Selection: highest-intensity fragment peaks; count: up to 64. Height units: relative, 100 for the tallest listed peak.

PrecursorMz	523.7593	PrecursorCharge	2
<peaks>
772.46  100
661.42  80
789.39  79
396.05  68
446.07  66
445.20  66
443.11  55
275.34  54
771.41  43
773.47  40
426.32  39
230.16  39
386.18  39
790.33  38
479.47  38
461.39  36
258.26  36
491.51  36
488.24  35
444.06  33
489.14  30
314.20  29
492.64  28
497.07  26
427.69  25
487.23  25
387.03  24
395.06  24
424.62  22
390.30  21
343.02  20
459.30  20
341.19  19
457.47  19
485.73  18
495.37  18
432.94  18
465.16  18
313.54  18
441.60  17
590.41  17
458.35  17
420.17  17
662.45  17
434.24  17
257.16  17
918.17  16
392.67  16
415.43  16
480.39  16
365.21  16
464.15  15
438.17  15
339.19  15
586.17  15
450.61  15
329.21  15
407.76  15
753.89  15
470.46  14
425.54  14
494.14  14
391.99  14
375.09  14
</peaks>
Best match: [Carbamidomethyl]-AEQAEADKK (confidence 75%); AE[Carbamidomethyl]QAEADKK (confidence 10%)
The fragments leave the site open.
Identified fragments under the best match: 275.34 (y2) | 390.30 (y3) | 461.39 (y4) | 590.41 (y5) | 661.42 (y6) | 789.39 (y7) | 258.26 (b2) | 386.18 (b3) | 772.46 (b7) | 230.16 (a2) | 662.45 (y6 M+1) | 773.47 (b7 M+1) | 790.33 (y7 M+1)

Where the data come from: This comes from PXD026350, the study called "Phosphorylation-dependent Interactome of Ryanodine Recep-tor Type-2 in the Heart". The sample is from Mus musculus. Recorded for this sample: material: heart ventricle lysate; treatment: no antibody (beads only). Enzyme: trypsin. Instrument: LTQ Orbitrap Discovery, CID. Expect fragment mass errors of up to 0.5 m/z.